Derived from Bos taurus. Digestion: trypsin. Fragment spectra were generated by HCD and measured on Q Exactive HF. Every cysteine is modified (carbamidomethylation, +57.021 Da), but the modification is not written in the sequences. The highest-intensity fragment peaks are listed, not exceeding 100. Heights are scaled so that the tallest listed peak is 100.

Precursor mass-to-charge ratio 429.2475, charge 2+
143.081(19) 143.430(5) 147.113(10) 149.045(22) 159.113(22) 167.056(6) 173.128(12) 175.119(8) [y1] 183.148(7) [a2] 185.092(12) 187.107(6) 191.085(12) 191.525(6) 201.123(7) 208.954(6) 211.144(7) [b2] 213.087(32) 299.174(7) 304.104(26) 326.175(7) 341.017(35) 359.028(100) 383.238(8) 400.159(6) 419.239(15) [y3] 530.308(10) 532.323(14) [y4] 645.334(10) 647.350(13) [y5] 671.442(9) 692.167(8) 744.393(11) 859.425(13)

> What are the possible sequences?
LPDIPFR, probability 0.99
Likely interfering peptide: LSMPDVDFHVK/3 at m/z 429.88, with y1 at 147.113, b2 at 201.123, y3 at 383.238, y4 at 530.308, y5 at 645.334, y7 at 859.425